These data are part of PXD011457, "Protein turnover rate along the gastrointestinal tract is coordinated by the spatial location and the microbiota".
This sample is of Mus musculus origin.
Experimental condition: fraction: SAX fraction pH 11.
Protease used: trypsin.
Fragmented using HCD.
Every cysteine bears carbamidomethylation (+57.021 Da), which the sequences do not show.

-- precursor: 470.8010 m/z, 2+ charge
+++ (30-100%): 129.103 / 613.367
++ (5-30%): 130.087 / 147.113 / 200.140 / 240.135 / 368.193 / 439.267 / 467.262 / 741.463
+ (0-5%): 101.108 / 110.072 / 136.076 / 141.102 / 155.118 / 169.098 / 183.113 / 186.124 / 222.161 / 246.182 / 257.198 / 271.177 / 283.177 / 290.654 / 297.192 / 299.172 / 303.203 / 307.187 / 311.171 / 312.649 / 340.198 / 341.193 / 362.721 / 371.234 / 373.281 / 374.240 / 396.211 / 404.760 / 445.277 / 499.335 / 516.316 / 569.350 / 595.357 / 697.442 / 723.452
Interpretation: AKKPAAAGVK (prob. 99%)
Calculated monoisotopic mass: 939.5866 Da
Share of listed intensity explained: 83%
Backbone bonds with an ion: 8 of 9
Residues whose order the peaks leave open: A1-K2
Matched peaks: 147.113 y1 | 246.182 y2 | 303.203 y3 | 374.240 y4 | 445.277 y5 | 516.316 y6 | 613.367 y7 | 307.187 y7^2 | 741.463 y8 | 371.234 y8^2 | 200.140 b2 | 129.103 y1-H2O | 130.087 y1-NH3 | 362.721 y8-NH3^2 | 183.113 b2-NH3 | 240.135 PAA internal | 297.192 KPA internal | 299.172 AAGV internal | 311.171 PAAA internal | 368.193 PAAAG internal | 467.262 PAAAGV internal | 101.108 imm. K